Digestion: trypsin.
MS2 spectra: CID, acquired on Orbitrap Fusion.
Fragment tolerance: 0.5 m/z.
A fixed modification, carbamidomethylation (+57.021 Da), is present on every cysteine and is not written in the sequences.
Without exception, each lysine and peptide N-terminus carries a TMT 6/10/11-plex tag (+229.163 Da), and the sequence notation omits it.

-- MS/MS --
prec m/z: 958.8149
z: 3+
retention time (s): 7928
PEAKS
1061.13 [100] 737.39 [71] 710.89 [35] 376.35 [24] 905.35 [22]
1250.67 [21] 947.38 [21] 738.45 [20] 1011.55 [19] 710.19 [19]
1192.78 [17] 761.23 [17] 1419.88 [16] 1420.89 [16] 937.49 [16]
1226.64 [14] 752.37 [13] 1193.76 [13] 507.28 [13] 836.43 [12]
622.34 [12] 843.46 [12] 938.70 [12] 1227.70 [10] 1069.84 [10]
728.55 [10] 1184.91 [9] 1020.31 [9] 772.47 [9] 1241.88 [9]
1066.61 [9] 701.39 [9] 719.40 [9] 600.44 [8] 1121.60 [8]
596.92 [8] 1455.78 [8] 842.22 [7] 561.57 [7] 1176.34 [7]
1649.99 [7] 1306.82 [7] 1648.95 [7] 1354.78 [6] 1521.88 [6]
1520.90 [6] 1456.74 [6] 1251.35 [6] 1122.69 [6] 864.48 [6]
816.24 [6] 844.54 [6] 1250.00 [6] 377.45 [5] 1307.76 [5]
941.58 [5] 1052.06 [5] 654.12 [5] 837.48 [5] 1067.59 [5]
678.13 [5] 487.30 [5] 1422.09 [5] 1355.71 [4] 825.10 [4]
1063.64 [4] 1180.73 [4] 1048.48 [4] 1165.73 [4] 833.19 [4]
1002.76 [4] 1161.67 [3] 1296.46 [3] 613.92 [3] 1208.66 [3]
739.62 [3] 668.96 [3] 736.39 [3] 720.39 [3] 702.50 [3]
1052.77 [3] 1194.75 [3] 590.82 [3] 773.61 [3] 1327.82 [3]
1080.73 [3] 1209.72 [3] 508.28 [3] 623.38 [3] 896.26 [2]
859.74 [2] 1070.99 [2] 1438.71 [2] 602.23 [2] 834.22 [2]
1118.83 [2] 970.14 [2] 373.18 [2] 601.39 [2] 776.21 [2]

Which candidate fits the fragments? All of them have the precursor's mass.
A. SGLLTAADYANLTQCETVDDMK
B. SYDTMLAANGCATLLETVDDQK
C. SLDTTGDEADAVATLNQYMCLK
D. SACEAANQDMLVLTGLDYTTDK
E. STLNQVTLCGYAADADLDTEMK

A, i.e. SGLLTAADYANLTQCETVDDMK. Matched b and y fragment ions: 28 for A, 5 for B, 3 for C, 8 for D and 6 for E.

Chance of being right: 0.99
Fragment matches: 376.35 is y1; 507.28 is y2; 622.34 is y3; 737.39 is y4; 836.43 is y5; 937.49 is y6; 1066.61 is y7; 1226.64 is y8; 1354.78 is y9; 1455.78 is y10; 728.55 is y10(2+); 1052.06 is y16(2+); 1251.35 is y20(2+); 487.30 is b3; 600.44 is b4; 701.39 is b5; 772.47 is b6; 843.46 is b7; 1121.60 is b9; 1192.78 is b10; 1306.82 is b11; 1419.88 is b12; 710.89 is b12(2+); 1520.90 is b13; 761.23 is b13(2+); 1648.95 is b14; 825.10 is b14(2+); 905.35 is b15(2+); 1020.31 is b17(2+); 1069.84 is b18(2+); 1184.91 is b20(2+); 719.40 is y4-H2O; 1048.48 is y7-H2O; 1208.66 is y8-H2O; 377.45 is y1 13C; 508.28 is y2 13C; 601.39 is b4 13C; 623.38 is y3 13C; 702.50 is b5 13C; 738.45 is y4 13C; 773.61 is b6 13C; 837.48 is y5 13C; 844.54 is b7 13C; 1067.59 is y7 13C; 1122.69 is b9 13C; 1193.76 is b10 13C; 1209.72 is y8-H2O 13C; 1227.70 is y8 13C; 1307.76 is b11 13C; 1355.71 is y9 13C; 1420.89 is b12 13C; 1456.74 is y10 13C; 1521.88 is b13 13C; 1649.99 is b14 13C